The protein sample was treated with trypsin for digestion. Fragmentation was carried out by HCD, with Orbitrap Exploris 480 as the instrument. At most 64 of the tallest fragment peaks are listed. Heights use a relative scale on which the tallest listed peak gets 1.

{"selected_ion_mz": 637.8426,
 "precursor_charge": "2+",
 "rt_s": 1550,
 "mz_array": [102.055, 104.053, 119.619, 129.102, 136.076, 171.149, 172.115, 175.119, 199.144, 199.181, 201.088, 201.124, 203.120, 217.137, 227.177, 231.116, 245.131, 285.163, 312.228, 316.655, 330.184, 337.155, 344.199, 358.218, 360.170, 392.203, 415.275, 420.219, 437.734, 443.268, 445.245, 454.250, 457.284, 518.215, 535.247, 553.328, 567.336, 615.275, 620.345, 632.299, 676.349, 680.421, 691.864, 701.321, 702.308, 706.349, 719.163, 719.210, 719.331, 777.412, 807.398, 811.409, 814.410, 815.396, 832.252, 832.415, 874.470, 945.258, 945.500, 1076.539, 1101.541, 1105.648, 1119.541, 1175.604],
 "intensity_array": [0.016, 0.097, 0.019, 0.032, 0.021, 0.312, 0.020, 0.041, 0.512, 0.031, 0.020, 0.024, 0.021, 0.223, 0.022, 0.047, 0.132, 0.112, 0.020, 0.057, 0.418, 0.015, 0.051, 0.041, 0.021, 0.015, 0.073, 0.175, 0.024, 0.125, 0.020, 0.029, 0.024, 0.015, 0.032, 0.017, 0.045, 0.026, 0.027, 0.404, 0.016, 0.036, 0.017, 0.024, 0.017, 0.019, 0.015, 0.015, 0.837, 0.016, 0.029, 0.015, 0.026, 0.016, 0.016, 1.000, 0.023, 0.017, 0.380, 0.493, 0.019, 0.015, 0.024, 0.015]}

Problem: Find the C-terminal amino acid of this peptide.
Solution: R (arginine).

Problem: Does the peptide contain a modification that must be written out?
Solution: No, nothing to report.

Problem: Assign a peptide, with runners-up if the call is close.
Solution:
* VVMIISPDSTGR (confidence 0.99)

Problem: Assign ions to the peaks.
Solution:
- 104.053: imm M
- 171.149: a2
- 175.119: y1
- 199.144: b2
- 199.181: internal II-CO
- 201.124: internal IS
- 203.120: internal VM-CO
- 217.137: internal MI-CO
- 227.177: internal II
- 231.116: internal VM
- 245.131: internal MI
- 316.655: y6^2+
- 330.184: b3
- 344.199: internal VMI
- 358.218: internal MII
- 360.170: y7^2+
- 415.275: a4
- 420.219: y4
- 443.268: b4
- 445.245: internal MIIS
- 457.284: internal VMII
- 518.215: y5-NH3
- 535.247: y5
- 615.275: y6-NH3
- 632.299: y6
- 701.321: y7-H2O
- 702.308: y7-NH3
- 719.331: y7
- 814.410: y8-H2O
- 815.396: y8-NH3
- 832.415: y8
- 945.500: y9
- 1076.539: y10
- 1175.604: y11
Likely also present: SRGIYETPGGTILLAAHR/3 at m/z 638.02, with y4 454.250, y5 567.336, y6 680.421, b6 706.349, b7 807.398, y11 1105.648, b11 1119.541